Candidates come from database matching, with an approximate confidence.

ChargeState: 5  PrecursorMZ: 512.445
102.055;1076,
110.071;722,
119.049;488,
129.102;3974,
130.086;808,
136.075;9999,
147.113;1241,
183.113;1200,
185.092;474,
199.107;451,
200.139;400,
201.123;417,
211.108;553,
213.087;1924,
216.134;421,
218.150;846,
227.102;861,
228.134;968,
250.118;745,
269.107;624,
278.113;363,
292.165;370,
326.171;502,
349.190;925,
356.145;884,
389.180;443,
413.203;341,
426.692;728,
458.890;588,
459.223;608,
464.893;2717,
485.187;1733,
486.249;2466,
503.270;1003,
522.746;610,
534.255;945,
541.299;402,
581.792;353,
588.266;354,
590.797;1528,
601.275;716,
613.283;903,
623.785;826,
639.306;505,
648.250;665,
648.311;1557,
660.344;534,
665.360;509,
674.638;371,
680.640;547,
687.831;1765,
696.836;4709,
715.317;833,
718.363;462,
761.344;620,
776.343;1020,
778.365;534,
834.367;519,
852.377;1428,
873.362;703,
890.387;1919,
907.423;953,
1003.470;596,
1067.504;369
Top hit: LNYKPEEEYPDLSKHNN[Deamidated]HMAK
Conf.: 90%
Could also be: LNYKPEEEYPDLSKHN[Deamidated]NHMAK (prob. 5%)
The site of the modification is ambiguous.
PTMs: deamidation on N17 | Elemental formula: C112H168N30O37S | Calculated monoisotopic mass: 2557.1907 Da | Backbone bonds with an ion: 14 of 20 | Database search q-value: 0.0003 | Organism: Homo sapiens | Order taken from the database: L1-N2, Y3-K4, P5-E8, S13-K14
Fragment matches (first sequence): [(136.075, "Y immonium"), (696.836, "y12^2+"), (129.102, "y1-18"), (464.893, "y12^3+"), (486.249, "y4"), (213.087, "int(PD)"), (687.831, "y12-18^2+"), (485.187, "int(PEEE)"), (648.311, "y11^2+"), (590.797, "y10^2+"), (852.377, "y7"), (147.113, "y1"), (102.055, "E immonium"), (228.134, "b2"), (534.255, "y9^2+"), (349.190, "y3"), (356.145, "int(PEE)"), (227.102, "int(PE)"), (218.150, "y2"), (715.317, "y6"), (623.785, "b10-17^2+"), (130.086, "y1-17"), (250.118, "int(NY-28)"), (426.692, "y7^2+"), (110.071, "H immonium"), (601.275, "y5"), (648.250, "int(PEEEY)"), (269.107, "int(HM)"), (1003.470, "b8"), (211.108, "b2-17"), (680.640, "y17^3+"), (778.365, "y13^2+"), (639.306, "y11-18^2+"), (326.171, "int(PDL)"), (185.092, "int(PD-28)"), (199.107, "int(PE-28)"), (216.134, "int(SK)"), (201.123, "y2-17"), (541.299, "int(PDLSK)"), (200.139, "a2"), (292.165, "int(YK)"), (1067.504, "y9"), (278.113, "int(NY)"), (581.792, "y10-18^2+"), (413.203, "int(PDLS)")]

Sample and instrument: The biological source of the sample is Homo sapiens. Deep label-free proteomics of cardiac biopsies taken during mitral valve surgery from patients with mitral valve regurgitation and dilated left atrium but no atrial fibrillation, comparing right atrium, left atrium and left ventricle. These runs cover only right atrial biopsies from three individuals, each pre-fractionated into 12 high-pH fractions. The sample: material: right atrium biopsy; clinical group: mitral valve regurgitation; fraction: 3. Digestion protease: trypsin. Instrument: Q Exactive, HCD.